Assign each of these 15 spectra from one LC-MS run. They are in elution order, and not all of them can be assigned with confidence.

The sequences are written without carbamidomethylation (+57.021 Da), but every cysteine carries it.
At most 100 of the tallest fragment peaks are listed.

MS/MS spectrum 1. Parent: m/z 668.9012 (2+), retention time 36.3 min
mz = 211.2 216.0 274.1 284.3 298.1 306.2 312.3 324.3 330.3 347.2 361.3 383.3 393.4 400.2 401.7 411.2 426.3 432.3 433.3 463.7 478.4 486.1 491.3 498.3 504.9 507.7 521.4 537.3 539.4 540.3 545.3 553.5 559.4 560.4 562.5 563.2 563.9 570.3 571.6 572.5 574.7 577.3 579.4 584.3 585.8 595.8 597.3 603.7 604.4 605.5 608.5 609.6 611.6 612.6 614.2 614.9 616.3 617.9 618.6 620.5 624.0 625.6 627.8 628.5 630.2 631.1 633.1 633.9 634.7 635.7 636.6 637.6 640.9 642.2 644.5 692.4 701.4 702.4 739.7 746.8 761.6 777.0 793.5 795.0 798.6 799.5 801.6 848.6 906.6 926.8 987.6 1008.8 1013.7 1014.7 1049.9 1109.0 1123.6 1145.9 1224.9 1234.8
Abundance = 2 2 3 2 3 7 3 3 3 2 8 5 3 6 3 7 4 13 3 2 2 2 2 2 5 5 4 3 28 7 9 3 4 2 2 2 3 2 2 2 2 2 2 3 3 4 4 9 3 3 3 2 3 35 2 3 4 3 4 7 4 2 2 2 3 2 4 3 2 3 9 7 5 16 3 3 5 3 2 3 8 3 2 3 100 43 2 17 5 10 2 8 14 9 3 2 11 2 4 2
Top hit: LPLSKPPLGTASR (near certain)
Ions assigned: y5 at 491.3, y6 at 604.4, y7 at 701.4, y8 at 798.6, y9 at 926.8, y10 at 1013.7, y12^2+ at 612.6, b2 at 211.2, b3 at 324.3, b5 at 539.4, b6 at 636.6, y12-H2O^2+ at 603.7, b3-H2O at 306.2, b4-H2O at 393.4, b10-NH3 at 987.6, a4 at 383.3, b5 iso1 at 540.3, y8 iso1 at 799.5, y10 iso1 at 1014.7

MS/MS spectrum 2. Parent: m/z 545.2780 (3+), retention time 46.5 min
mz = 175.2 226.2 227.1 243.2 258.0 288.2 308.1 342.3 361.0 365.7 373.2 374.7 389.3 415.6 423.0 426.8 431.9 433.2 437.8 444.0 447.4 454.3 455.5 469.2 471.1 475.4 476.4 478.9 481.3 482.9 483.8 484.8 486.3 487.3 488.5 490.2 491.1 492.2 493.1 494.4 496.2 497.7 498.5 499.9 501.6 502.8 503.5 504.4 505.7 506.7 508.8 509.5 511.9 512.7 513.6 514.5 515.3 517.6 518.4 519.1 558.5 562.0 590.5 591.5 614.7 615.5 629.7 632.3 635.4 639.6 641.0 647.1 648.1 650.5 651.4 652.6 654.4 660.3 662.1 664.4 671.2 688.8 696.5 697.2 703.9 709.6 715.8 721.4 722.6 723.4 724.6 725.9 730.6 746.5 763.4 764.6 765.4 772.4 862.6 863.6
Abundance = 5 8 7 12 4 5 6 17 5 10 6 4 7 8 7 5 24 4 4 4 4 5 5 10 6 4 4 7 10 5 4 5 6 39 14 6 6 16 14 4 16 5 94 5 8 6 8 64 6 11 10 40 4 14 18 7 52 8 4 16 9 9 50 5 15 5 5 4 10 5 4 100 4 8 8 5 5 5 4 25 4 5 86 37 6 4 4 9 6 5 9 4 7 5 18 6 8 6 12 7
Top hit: NQVLGM(ox)LETAEKER (near certain)
Ions assigned: y1 at 175.2, y7 at 862.6, y9^2+ at 562.0, y10^2+ at 590.5, y11^2+ at 647.1, y12^2+ at 696.5, b2 at 243.2, b3 at 342.3, b2-NH3 at 226.2, b5-H2O at 494.4, b13-H2O^2+ at 721.4, y7^2+ or y11^3+ at 431.9, y7 iso1 at 863.6

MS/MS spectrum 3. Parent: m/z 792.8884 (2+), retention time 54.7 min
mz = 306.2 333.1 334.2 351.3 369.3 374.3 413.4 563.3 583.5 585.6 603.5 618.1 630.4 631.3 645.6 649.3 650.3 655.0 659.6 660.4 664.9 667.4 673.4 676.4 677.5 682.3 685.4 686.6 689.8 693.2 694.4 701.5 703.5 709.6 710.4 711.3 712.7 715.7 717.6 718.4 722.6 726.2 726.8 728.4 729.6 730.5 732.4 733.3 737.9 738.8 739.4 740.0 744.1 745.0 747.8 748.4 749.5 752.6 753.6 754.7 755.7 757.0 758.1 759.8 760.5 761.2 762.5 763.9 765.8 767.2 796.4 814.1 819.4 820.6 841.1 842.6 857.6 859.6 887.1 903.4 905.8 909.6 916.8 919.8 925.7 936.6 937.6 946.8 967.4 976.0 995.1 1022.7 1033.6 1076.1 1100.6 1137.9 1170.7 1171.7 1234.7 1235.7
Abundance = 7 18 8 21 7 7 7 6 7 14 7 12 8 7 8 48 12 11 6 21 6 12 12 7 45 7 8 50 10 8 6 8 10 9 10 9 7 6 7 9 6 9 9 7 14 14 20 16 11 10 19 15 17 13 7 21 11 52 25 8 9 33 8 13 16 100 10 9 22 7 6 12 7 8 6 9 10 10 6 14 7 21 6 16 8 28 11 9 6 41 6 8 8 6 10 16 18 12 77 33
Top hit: VNHPDLLFPM(ox)EEK (near certain)
Ions assigned: y5 at 649.3, y6 at 796.4, y7 at 909.6, y8 at 1022.7, y10 at 1234.7, y10^2+ at 618.1, y11^2+ at 686.6, b3 at 351.3, b5 at 563.3, b6 at 676.4, b8 at 936.6, b9 at 1033.6, y11-H2O^2+ at 677.5, y5 iso1 at 650.3, b8 iso1 at 937.6, y10 iso1 at 1235.7

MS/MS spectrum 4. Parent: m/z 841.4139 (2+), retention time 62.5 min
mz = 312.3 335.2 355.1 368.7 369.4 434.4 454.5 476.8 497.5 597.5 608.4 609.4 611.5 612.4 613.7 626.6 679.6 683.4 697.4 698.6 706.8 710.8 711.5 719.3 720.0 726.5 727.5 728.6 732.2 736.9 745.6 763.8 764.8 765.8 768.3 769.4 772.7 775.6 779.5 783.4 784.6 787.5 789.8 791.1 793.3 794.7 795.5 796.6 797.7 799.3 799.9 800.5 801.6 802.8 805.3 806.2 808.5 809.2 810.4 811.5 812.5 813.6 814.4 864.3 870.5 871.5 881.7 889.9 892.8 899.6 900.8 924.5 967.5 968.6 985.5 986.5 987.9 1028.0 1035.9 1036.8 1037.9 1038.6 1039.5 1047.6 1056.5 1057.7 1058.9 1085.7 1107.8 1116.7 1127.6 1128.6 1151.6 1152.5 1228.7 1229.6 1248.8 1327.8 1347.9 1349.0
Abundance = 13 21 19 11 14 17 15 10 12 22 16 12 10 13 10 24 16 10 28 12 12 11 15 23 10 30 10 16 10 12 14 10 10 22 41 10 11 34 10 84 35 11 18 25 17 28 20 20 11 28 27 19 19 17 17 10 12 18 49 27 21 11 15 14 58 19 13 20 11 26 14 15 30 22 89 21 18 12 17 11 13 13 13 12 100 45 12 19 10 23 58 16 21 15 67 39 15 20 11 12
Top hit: LLQVTAADSGEYVCR (near certain)
Ions assigned: y2 at 335.2, y3 at 434.4, y4 at 597.5, y5 at 726.5, y6 at 783.4, y7 at 870.5, y8 at 985.5, y9 at 1056.5, y10 at 1127.6, y11 at 1228.7, y12 at 1327.8, y13^2+ at 728.6, b4 at 454.5, b6 at 626.6, b7 at 697.4, b9 at 899.6, b11 at 1085.7, b12 at 1248.8, b13 at 1347.9, y8-H2O at 967.5, y9-H2O at 1038.6, y9-NH3 at 1039.5, b6-H2O at 608.4, b7-H2O at 679.6, b7 iso1 at 698.6, y5 iso1 at 727.5, y7 iso1 at 871.5, b9 iso1 at 900.8, y8-H2O iso1 at 968.6, y8 iso1 at 986.5, y9 iso1 at 1057.7, y10 iso1 at 1128.6, y11 iso1 at 1229.6

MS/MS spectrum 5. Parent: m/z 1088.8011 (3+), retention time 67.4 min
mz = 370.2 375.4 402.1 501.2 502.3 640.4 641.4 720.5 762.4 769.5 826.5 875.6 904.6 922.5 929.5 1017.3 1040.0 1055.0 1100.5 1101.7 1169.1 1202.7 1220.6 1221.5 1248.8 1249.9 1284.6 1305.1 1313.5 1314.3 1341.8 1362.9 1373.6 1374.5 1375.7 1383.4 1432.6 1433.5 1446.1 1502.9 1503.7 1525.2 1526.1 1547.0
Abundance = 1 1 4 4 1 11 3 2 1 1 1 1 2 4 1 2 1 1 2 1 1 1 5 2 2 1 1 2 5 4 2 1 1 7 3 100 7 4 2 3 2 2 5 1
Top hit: NTWVPVEGSRDVCNCCETGNCEPPALSR (very likely)
Ions assigned: y6 at 640.4, y25^2+ at 1432.6, b3 at 402.1, b4 at 501.2, b21^2+ at 1248.8, b4 iso1 at 502.3, y6 iso1 at 641.4

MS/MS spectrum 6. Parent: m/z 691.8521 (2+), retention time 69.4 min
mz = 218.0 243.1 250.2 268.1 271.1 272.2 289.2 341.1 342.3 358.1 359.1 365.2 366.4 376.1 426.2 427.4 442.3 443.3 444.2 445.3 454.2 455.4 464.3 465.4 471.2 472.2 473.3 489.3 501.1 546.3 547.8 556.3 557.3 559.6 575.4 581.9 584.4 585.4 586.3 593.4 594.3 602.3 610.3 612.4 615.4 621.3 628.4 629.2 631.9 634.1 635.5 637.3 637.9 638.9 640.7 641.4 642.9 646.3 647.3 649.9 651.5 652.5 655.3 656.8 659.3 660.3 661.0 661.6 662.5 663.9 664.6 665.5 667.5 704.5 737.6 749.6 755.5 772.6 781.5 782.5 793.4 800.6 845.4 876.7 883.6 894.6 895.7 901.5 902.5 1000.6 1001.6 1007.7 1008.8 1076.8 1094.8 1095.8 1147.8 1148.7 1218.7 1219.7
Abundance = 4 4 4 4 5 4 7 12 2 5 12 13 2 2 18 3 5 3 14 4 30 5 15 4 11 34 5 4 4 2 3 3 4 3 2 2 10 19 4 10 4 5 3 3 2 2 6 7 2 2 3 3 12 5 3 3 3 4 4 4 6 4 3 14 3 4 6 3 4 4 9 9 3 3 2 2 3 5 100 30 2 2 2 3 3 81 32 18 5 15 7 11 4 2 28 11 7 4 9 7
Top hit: QCSIITSEVFAK (near certain)
Ions assigned: y3 at 365.2, y4 at 464.3, y5 at 593.4, y6^2+ at 341.1, y7 at 781.5, y8 at 894.6, y9 at 1007.7, y10 at 1094.8, b2 at 289.2, b3 at 376.1, b4 at 489.3, b5 at 602.3, y5-H2O at 575.4, y6-H2O at 662.5, y8-H2O at 876.7, b3-H2O at 358.1, b3-NH3 at 359.1, b4-H2O at 471.2, b4-NH3 at 472.2, b5-H2O at 584.4, b5-NH3 at 585.4, b8-H2O at 901.5, b9-H2O at 1000.6, b11-H2O at 1218.7, y3 iso1 at 366.4, y4 iso1 at 465.4, b4-NH3 iso1 at 473.3, b5-NH3 iso1 at 586.3, y5 iso1 at 594.3, y7 iso1 at 782.5, y8 iso1 at 895.7, y9 iso1 at 1008.8, y10 iso1 at 1095.8

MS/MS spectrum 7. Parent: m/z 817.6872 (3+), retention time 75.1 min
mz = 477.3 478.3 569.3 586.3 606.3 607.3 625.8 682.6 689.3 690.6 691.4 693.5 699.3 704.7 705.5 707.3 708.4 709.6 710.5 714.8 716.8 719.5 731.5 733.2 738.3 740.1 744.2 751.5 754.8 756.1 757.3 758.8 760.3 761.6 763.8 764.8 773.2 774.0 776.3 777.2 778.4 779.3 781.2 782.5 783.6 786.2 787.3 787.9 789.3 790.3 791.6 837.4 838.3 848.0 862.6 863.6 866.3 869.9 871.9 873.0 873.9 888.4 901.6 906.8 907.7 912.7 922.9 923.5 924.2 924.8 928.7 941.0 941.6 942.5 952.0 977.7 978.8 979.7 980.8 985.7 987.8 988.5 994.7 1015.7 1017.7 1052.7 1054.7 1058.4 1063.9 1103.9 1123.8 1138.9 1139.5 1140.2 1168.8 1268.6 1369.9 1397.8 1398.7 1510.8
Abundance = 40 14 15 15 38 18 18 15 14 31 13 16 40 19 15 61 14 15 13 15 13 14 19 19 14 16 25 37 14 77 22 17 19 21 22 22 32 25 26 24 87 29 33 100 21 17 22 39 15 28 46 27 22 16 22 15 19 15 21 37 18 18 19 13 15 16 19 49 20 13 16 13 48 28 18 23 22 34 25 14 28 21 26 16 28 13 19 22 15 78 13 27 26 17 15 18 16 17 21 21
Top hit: ITDESM(ox)QCSSLEIYATECAAR (very likely)
Ions assigned: y4 at 477.3, y5 at 606.3, y6 at 707.3, y7 at 778.4, b11 at 1268.6, b12^2+ at 699.3, b13 at 1510.8, b13^2+ at 756.1, b14^2+ at 837.4, b15^2+ at 873.0, b16^2+ at 923.5, b19^2+ at 1103.9, b20^2+ at 1138.9, y6-H2O at 689.3, y7-H2O at 760.3, b12-H2O^2+ at 690.6, y4 iso1 at 478.3, y5 iso1 at 607.3, y6 iso1 at 708.4, y7 iso1 at 779.3

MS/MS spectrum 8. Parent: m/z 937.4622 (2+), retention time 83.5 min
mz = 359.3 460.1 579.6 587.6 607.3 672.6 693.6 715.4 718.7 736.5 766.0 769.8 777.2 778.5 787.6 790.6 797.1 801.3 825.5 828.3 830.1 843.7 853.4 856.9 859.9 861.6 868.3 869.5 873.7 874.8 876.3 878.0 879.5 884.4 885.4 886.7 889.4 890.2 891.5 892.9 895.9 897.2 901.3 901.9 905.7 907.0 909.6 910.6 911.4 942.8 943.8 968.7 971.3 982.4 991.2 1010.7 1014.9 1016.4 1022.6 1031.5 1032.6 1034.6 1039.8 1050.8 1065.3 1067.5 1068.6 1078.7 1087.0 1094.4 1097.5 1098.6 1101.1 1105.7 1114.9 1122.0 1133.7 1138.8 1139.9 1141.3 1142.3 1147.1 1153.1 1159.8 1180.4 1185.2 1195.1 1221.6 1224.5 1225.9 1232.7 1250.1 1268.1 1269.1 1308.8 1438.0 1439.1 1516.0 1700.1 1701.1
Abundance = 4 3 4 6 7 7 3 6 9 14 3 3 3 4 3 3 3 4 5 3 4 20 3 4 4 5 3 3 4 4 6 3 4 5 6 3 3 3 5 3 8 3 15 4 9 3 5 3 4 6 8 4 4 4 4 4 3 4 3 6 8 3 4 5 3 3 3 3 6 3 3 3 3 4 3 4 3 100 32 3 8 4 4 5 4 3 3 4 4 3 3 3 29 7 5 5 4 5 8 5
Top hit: M(ox)ECGLEPVVQQDIAIR (near certain)
Ions assigned: y3 at 359.3, y5 at 587.6, y7 at 843.7, y8 at 942.8, y10 at 1138.8, y11 at 1268.1, y13 at 1438.0, b5 at 607.3, b6 at 736.5, b9 at 1031.5, b10 at 1159.8, b6-H2O at 718.7, y10 iso1 at 1139.9, y11 iso1 at 1269.1, y13 iso1 at 1439.1

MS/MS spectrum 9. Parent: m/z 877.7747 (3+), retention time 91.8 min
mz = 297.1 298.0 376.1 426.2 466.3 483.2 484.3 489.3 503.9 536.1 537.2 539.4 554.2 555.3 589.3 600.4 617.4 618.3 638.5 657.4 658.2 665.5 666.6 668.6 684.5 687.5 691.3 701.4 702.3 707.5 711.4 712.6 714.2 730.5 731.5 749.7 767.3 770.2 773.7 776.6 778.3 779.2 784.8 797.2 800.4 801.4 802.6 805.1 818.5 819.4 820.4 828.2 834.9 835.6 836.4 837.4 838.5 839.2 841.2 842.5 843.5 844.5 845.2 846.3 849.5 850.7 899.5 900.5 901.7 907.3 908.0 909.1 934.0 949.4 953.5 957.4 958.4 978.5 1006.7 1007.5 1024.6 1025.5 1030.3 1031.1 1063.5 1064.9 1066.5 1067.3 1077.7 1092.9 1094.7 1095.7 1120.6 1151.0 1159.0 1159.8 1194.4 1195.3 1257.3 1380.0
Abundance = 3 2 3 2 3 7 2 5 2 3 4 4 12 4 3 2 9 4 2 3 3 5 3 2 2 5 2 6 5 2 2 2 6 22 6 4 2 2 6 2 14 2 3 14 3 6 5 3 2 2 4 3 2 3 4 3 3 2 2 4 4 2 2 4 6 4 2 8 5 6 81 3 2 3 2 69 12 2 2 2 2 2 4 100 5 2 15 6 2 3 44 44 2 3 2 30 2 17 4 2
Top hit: ENAEGAFVVCGALHVAYNTRLPSR (near certain)
Ions assigned: y8 at 1006.7, y16^2+ at 908.0, y17^2+ at 957.4, y19^2+ at 1066.5, y20^2+ at 1094.7, y20^3+ at 730.5, b3-H2O at 297.1, b4-H2O at 426.2, b5-H2O at 483.2, b6-H2O at 554.2, b9-NH3 at 900.5, y14^2+ or b15^2+ at 778.3, b5-H2O iso1 at 484.3, b9-NH3 iso1 at 901.7

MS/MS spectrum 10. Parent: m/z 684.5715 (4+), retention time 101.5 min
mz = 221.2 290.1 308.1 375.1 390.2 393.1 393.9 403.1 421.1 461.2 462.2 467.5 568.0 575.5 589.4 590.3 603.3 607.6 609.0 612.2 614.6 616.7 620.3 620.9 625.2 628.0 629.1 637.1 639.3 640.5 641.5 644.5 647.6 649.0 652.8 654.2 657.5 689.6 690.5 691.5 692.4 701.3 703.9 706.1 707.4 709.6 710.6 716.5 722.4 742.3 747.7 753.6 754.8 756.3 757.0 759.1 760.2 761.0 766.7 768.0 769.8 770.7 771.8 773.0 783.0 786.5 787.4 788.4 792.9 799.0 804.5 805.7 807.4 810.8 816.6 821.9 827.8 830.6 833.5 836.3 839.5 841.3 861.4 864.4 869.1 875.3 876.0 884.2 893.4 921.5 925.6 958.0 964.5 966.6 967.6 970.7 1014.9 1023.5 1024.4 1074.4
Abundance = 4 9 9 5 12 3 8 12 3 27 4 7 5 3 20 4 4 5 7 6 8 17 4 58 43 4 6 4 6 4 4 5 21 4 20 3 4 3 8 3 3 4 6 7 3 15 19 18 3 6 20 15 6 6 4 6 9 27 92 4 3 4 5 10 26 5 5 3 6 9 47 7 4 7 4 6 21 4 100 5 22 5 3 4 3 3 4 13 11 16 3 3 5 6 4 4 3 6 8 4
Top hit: GYSLGNWVCAAKFESNFNTQATNR (near certain)
Ions assigned: y3 at 390.2, y4 at 461.2, y5 at 589.4, y6 at 690.5, y7 at 804.5, y19^3+ at 753.6, y22^3+ at 839.5, b2 at 221.2, b3 at 308.1, b3-H2O at 290.1, b7-H2O at 760.2, b16-H2O^2+ at 884.2, b4-H2O or y7^2+ at 403.1, y4 iso1 at 462.2, y5 iso1 at 590.3, y6 iso1 at 691.5

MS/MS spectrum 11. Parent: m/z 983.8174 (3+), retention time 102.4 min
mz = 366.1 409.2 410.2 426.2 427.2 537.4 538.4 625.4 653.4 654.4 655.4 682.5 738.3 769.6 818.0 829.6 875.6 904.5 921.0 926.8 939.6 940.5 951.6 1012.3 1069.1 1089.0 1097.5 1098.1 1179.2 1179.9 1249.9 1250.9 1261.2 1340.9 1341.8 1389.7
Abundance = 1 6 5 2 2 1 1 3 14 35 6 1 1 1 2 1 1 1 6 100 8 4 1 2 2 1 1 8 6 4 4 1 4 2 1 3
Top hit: ATPCYYGNTATVQCLPEGHFVLVVPR (very likely)
Ions assigned: y11 at 1249.9, y11^2+ at 625.4, y21^2+ at 1179.2, y11 iso1 at 1250.9

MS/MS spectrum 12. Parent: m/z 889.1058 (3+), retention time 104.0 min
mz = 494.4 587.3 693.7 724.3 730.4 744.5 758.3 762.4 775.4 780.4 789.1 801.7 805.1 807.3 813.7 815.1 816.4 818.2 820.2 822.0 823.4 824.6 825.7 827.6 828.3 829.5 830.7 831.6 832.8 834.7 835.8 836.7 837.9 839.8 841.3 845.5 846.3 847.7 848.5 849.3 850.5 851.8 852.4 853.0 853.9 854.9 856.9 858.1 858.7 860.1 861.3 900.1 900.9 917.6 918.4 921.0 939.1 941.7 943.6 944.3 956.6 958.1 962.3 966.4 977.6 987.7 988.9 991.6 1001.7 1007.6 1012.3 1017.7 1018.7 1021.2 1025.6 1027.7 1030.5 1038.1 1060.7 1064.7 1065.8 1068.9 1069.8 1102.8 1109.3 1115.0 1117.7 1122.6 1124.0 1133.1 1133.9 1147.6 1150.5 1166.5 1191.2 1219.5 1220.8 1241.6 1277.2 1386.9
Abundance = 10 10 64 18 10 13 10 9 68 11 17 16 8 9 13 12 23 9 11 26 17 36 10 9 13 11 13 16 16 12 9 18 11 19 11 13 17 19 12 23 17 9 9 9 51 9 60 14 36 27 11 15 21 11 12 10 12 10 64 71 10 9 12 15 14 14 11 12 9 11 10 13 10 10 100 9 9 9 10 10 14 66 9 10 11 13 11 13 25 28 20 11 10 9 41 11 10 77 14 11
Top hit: IATDESYSSYYPDADYPLVKVLR (near certain)
Ions assigned: y7 at 824.6, y8 at 987.7, y9 at 1102.8, y12^2+ at 693.7, y13^2+ at 775.4, y14^2+ at 856.9, y15^2+ at 900.1, y16^2+ at 943.6, y18^2+ at 1068.9, y19^2+ at 1133.1, y21^2+ at 1241.6, b7 at 780.4, y7 iso1 at 825.7, y8 iso1 at 988.9

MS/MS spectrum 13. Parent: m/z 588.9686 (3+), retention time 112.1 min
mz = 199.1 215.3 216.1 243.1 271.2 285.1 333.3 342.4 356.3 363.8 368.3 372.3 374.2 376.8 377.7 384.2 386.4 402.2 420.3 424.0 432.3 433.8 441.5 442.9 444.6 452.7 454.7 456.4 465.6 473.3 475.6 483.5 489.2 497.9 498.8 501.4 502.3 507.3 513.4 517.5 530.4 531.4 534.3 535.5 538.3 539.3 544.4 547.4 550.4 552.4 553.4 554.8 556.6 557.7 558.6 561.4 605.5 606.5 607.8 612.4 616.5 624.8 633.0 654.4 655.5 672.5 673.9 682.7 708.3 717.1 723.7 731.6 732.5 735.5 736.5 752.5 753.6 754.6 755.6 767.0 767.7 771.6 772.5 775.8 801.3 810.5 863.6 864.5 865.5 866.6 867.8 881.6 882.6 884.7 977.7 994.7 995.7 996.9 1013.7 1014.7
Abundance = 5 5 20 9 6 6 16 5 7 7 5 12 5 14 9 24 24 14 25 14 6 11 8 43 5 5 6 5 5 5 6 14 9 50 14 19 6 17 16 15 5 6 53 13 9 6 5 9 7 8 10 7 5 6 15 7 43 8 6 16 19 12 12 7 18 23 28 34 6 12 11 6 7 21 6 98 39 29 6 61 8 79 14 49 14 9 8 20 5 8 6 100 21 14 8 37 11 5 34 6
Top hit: SQSVVGNVLEFANSWK (near certain)
Ions assigned: y2 at 333.3, y3 at 420.3, y4 at 534.3, y5 at 605.5, y6 at 752.5, y6^2+ at 376.8, y7 at 881.6, y7^2+ at 441.5, y8 at 994.7, y8^2+ at 497.9, y9^2+ at 547.4, y11^2+ at 633.0, y12^2+ at 682.7, y14^2+ at 775.8, b5 at 501.4, b6 at 558.6, b7 at 672.5, b8 at 771.6, b8^2+ at 386.4, b9 at 884.7, b9^2+ at 442.9, b10 at 1013.7, b12^2+ at 616.5, b14^2+ at 717.1, y6-NH3 at 735.5, y7-H2O at 863.6, y7-NH3 at 864.5, b7-NH3 at 655.5, b9-H2O at 866.6, b9-H2O^2+ at 433.8, b15-H2O^2+ at 801.3, b5 iso1 at 502.3, y4 iso1 at 535.5, y5 iso1 at 606.5, y6-NH3 iso1 at 736.5, y6 iso1 at 753.6, b8 iso1 at 772.5, y7-NH3 iso1 at 865.5, y7 iso1 at 882.6, y8 iso1 at 995.7, b10 iso1 at 1014.7

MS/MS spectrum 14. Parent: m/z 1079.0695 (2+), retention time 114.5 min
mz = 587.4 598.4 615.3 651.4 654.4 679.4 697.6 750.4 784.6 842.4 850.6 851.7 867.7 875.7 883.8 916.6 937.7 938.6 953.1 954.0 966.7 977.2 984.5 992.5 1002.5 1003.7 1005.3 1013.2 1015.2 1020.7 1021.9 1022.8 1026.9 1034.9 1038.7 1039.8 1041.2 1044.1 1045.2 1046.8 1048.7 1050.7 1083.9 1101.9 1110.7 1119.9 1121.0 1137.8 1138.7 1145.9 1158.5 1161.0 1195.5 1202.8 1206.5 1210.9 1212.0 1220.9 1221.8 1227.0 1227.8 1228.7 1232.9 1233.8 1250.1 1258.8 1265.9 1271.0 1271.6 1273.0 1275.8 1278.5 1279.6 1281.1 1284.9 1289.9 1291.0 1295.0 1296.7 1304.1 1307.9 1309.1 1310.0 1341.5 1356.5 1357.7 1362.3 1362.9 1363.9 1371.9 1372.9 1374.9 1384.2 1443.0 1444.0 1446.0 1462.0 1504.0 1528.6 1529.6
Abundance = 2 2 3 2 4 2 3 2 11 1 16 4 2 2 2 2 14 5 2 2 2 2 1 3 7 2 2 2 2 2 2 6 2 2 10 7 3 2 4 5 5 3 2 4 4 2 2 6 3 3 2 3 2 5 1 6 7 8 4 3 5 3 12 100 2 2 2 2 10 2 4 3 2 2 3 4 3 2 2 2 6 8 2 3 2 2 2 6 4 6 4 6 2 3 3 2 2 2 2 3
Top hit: SVVTAGSIASFVTSPVGFQFR (very likely)
Ions assigned: y7 at 850.6, y8 at 937.7, y9 at 1038.7, y10 at 1137.8, y11 at 1284.9, y12 at 1371.9, y13 at 1443.0, b13 at 1220.9, b14 at 1307.9, b16 at 1504.0, b8-H2O at 697.6, b12-H2O at 1101.9, b13-H2O at 1202.8, b14-H2O at 1289.9, y7 iso1 at 851.7, y8 iso1 at 938.6, y9 iso1 at 1039.8, y10 iso1 at 1138.7, b13 iso1 at 1221.8, b14-H2O iso1 at 1291.0, y12 iso1 at 1372.9, y13 iso1 at 1444.0

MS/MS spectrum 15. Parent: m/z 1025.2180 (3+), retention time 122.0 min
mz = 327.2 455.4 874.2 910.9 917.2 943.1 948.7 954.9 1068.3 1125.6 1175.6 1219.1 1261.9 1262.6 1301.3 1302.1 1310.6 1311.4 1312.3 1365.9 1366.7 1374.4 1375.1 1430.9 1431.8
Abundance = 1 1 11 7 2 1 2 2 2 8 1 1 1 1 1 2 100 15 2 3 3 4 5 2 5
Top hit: NVLQPSSVDSQTAMVLVNAIVFKGLWEK (toss-up)
Ions assigned: y15^2+ at 874.2, y20^2+ at 1125.6, y25^2+ at 1374.4, b3 at 327.2, y24^2+ or b13-NH3 at 1310.6

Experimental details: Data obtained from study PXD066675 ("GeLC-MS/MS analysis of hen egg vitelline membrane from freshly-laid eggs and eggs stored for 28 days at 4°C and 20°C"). The sample was prepared from Gallus gallus. The study asks how the proteome of the hen egg vitelline membrane changes during 28 days of egg storage at 4 °C and at 20 °C. Membranes from freshly laid eggs and from stored eggs were pooled (six pools of four eggs per condition) and analysed by label-free GeLC-MS/MS in technical triplicate. Sample conditions: strain: Lohmann Tradition laying hens; material: egg vitelline membrane; time: 28 days storage; treatment: storage at 4 °C. The sample was digested using trypsin. Analysis was carried out on LTQ Orbitrap Velos. Fragment m/z values are accurate only to about 0.5.